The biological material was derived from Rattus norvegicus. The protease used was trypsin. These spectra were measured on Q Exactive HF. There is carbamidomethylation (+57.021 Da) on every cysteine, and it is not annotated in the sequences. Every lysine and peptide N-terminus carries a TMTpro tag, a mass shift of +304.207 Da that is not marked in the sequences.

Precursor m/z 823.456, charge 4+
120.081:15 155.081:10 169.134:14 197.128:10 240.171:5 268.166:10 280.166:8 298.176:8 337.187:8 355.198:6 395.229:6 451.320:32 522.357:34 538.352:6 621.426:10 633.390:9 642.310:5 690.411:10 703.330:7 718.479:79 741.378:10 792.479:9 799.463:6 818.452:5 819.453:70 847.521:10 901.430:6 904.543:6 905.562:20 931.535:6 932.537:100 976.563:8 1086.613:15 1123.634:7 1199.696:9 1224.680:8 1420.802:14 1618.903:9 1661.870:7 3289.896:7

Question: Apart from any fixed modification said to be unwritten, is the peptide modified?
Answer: No, none to report.

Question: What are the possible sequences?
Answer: GLSAGELPGLSASEVPTPVTFEEPVAK (99%)

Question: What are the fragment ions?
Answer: 120.081 Imm-F, 155.081 internal PG, 169.134 internal VP-CO, 197.128 internal VP, 268.166 internal LPG, 280.166 internal VPT-H2O, 298.176 internal VPT, 355.198 internal PGLS, 395.229 internal VPTP, 451.320 y(1), 522.357 y(2), 621.426 y(3), 633.390 b(4), 690.411 b(5), 703.330 internal PVTFEE, 718.479 y(4), 819.453 b(6), 847.521 y(5), 904.543 a(7), 932.537 b(7), 976.563 y(6), 1086.613 b(9), 1123.634 y(7), 1199.696 b(10), 1224.680 y(8), 1420.802 y(10), 1618.903 y(12)